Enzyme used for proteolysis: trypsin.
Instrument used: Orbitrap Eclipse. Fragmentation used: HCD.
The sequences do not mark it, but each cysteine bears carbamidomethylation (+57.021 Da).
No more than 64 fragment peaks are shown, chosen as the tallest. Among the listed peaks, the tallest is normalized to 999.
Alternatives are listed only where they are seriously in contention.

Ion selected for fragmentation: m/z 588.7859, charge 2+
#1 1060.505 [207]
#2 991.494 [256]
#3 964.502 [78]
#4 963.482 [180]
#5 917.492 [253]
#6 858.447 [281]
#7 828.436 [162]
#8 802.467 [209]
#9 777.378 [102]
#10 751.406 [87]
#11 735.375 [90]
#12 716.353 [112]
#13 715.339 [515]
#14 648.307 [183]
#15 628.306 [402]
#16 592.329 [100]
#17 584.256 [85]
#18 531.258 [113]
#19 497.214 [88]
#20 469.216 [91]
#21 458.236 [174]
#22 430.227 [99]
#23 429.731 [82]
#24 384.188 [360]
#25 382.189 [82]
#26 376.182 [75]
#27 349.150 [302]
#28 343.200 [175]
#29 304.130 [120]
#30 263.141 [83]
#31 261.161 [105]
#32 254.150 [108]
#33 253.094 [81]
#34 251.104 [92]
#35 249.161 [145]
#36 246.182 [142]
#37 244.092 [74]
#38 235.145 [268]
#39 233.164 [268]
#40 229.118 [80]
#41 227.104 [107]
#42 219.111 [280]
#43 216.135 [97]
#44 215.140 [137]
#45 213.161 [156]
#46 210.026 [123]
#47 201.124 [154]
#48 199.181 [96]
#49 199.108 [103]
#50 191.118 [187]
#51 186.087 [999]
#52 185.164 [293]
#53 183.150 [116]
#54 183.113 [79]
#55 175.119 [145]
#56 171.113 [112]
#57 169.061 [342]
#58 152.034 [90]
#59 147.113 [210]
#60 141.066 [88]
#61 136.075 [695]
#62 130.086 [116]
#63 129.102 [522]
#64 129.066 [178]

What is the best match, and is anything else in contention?
1. GQYISPFHDI | 99%

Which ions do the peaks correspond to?
  136.075 immonium Y
  169.061 b2-NH3
  186.087 b2
  229.118 y2-H2O
  349.150 b3
  382.189 int PFH
  384.188 y3
  469.216 int SPFH
  497.214 int PFHD
  531.258 y4
  628.306 y5
  715.339 y6
  828.436 y7
  991.494 y8

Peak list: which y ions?
y3, y4, y5, y6, y7 and y8.

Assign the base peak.
mz=186.087; ion=b2; description=the first 2 residues (GQ), charge 1+

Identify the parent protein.
inorganic diphosphatase (I79_006047, G3H6S8), residues 26 to 35; it is shared, with other genes numbering 1.